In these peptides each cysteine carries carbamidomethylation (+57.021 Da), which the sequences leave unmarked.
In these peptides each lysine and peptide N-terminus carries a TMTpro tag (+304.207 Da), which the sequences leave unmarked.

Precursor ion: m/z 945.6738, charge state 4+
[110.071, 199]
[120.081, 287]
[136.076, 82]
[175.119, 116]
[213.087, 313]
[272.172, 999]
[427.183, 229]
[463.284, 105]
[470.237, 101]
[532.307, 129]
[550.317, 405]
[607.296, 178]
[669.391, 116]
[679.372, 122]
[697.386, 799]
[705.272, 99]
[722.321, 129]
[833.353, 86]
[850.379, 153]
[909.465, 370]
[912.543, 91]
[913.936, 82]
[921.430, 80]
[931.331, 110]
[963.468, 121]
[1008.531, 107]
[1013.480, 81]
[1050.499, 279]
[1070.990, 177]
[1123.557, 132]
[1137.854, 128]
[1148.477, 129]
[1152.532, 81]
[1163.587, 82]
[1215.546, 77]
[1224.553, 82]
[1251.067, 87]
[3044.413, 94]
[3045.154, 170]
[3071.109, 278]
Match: SASFPDVDTTSNYHAQDYGSALSLQDHES(ph)PR
Probability: 99%
Molecular formula: C152[13C]7H237N42[15N]2O61P
Intensity explained: 88%
Bond coverage: 15 of 30
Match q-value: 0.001
Species: Mus musculus
Measured neutral mass: 3778.666 Da
Order not shown by the fragments: S1-A2, P5-D6, T9-H14, A15-Q16, G19-S20, A21-L22, S23-D26, H27-S29
Marked peaks:
  175.119 y1
  272.172 y2
  705.272 y5
  1148.477 y9
  463.284 b2
  550.317 b3
  697.386 b4
  909.465 b6
  1008.531 b7
  1123.557 b8
  913.936 b14^2
  1013.480 b16^2
  1070.990 b17^2
  1152.532 b18^2
  1224.553 b20^2
  470.237 y4-H3PO4
  607.296 y5-H3PO4
  722.321 y6-H3PO4
  850.379 y7-H3PO4
  931.331 y7-NH3
  963.468 y8-H3PO4
  1050.499 y9-H3PO4
  1163.587 y10-H3PO4
  532.307 b3-H2O
  679.372 b4-H2O
  1215.546 b20-H2O^2
  1251.067 b21-H2O^2
  669.391 a4
  213.087 int. PD
  427.183 int. PDVD
  110.071 immonium H
  120.081 immonium F
  136.076 immonium Y

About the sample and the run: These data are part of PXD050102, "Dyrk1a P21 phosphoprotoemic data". The material is from Mus musculus. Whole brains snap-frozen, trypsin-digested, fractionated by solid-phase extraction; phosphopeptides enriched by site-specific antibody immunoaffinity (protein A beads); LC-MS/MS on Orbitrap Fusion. Experimental condition: material: whole brain; time: postnatal day 21; extract: phosphopeptide immunoaffinity enrichment. Protease: trypsin. Fragmentation by HCD; spectra measured on Orbitrap Fusion.